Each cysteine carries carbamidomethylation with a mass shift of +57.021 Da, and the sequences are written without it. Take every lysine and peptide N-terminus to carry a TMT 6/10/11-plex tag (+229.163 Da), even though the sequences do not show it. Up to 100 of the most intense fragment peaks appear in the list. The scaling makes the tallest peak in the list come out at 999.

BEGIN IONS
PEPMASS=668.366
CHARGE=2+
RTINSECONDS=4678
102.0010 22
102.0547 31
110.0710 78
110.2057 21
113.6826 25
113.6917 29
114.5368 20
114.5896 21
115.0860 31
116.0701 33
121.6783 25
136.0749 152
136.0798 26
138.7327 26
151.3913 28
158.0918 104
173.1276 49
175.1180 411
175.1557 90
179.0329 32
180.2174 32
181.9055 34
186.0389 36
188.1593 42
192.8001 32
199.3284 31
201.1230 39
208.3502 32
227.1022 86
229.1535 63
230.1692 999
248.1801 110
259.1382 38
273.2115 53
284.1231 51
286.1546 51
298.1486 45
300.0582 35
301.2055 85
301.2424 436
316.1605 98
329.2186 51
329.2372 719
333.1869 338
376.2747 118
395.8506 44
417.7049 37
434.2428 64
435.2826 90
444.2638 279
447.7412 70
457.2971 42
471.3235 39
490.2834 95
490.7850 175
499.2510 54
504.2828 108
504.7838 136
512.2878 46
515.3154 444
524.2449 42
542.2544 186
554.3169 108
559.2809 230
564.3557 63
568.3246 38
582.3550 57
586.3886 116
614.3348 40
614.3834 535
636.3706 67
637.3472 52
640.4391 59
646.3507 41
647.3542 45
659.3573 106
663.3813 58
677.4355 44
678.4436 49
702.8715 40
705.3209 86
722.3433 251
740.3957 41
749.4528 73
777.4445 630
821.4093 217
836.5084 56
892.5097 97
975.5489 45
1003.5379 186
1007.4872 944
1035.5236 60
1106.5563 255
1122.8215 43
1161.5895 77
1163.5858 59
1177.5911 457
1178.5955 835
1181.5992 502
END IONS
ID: VWVYPEGTR (0.99)
Molecular formula: C60[13C]4H95N14[15N]O16
Explained intensity: 56%
From protein: 1-acylglycerol-3-phosphate O-acyltransferase (AGPAT2, A0ABI8A931)
Residues: 216-224
Taxon: Felis catus
Peak assignments:
230.1692 → intact tag
1007.4872 → y8
329.2372 → b1
777.4445 → b4
614.3834 → b3
515.3154 → b2
301.2424 → a1
175.1180 → y1
333.1869 → y3
722.3433 → y6
559.2809 → y5
821.4093 → y7
1003.5379 → b6
542.2544 → y5-17
136.0749 → Y immonium
586.3886 → a3
659.3573 → parent-18^2
158.0918 → y1-17
316.1605 → y3-17
227.1022 → internal PE
705.3209 → y6-17
749.4528 → a4
286.1546 → internal WV
284.1231 → internal PEG
975.5489 → a6
259.1382 → y2-17
102.0547 → E immonium

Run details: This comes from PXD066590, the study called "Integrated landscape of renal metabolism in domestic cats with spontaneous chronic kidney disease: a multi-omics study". Material from Felis catus was analysed. The sample was digested using trypsin. Source instrument: Orbitrap Fusion Lumos.